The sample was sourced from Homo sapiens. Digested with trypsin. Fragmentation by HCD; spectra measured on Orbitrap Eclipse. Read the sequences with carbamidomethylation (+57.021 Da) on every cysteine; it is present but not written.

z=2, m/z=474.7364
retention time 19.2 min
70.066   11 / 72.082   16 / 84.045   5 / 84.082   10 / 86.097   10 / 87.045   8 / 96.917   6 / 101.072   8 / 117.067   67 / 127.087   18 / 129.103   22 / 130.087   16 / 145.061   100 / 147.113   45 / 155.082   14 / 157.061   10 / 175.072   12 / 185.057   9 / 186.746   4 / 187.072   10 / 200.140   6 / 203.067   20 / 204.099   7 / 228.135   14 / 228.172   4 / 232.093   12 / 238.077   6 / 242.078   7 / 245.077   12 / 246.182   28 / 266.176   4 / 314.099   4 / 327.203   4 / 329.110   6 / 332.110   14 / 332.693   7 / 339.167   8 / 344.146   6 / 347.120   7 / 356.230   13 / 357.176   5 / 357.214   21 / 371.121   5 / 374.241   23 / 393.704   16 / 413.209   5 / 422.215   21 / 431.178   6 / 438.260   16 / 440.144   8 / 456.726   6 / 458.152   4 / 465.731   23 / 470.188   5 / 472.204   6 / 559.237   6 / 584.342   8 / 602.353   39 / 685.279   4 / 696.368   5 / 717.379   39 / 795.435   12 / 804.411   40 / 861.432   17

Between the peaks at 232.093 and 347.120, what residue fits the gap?
A difference of 115.027 is observed; it matches aspartate (D), residue mass 115.027.

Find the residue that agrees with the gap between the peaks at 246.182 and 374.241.
Taking the difference yields 128.059, in agreement with glutamine (Q), residue mass 128.059.

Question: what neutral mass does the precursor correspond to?
A neutral mass of 947.458 Da follows from (m/z − 1.00728) × 2.

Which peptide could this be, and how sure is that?
1) SGSDEVQVK: 99%

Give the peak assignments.
imm(V) = 72.08, imm(E-H2O) = 84.05, imm(K-NH3) = 84.08, imm(Q) = 101.07, a2+ = 117.07, y1-H2O+ = 129.10, y1-NH3+ = 130.09, b2+ = 145.06, y1+ = 147.11, internal SD-CO = 175.07, internal SD-H2O = 185.06, internal VQ-CO = 200.14, internal SD = 203.07, a3+ = 204.10, internal VQ = 228.14, y2-H2O+ = 228.17, b3+ = 232.09, internal DE = 245.08, y2+ = 246.18, internal SDE-H2O = 314.10, internal VQV = 327.20, b4-H2O+ = 329.11, internal SDE = 332.11, internal EVQ-H2O = 339.17, internal DEV = 344.15, b4+ = 347.12, y3-H2O+ = 356.23, internal EVQ = 357.18, y3-NH3+ = 357.21, y3+ = 374.24, y7-H2O++ = 393.70, y8-H2O++ = 422.22, internal SDEV = 431.18, b5-H2O+ = 458.15, precursor-H2O++ = 465.73, internal DEVQ = 472.20, y5-H2O+ = 584.34, y5+ = 602.35, b7-H2O+ = 685.28, y6+ = 717.38, y7+ = 804.41, y8+ = 861.43

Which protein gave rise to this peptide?
Complement C3 (C3, Q2UVX4, Bos taurus), residues 1569 to 1577.

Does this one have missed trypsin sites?
Count: 0.

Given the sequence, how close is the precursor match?
A theoretical m/z of 474.7353 puts the error at +2.4 ppm.

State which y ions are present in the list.
y1, y2, y3, y5, y6, y7 and y8.